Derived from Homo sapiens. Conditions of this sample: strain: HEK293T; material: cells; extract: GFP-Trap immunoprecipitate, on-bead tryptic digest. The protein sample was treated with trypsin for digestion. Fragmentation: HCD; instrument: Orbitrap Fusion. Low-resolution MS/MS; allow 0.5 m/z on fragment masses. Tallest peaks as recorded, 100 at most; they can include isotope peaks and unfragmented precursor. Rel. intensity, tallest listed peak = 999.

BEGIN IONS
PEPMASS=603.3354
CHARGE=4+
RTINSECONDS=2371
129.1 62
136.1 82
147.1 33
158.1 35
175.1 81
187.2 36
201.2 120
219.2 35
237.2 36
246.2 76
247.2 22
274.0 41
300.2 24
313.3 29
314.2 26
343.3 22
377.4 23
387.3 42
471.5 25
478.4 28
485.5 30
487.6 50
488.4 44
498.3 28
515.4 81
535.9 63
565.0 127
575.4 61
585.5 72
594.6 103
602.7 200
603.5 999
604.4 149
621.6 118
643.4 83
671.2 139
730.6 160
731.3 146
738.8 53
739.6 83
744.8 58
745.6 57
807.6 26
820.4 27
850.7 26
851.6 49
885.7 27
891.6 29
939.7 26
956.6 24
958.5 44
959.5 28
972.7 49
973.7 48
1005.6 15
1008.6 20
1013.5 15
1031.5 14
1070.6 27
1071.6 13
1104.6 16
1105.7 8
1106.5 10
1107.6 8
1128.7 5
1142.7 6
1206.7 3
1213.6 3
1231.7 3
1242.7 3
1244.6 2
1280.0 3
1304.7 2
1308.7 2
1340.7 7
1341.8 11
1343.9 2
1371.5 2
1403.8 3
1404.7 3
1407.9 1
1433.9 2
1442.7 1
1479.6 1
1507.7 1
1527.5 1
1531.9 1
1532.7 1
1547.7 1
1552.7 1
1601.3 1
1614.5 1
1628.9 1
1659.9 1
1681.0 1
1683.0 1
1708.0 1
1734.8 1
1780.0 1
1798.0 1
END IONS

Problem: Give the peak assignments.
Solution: y1-17 at 158.1; y1 at 175.1; b2-18 at 219.2; b2 at 237.2; y2 at 274.0; y3 at 387.3; y4-17 at 498.3; y4 at 515.4; b10^2 at 565.0; b5-18 at 575.4; y10^2 at 585.5; b11^2 at 621.6; y5 at 643.4; b12^2 at 671.2; b15^2 at 820.4; b17-18^2 at 939.7; y8-17 at 956.6; y9 at 1070.6; y9+i at 1071.6; b10 at 1128.7; b12 at 1340.7

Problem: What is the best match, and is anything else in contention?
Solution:
1. HVVKEVLGEHIVPSDQQQIVR (prob. 99%)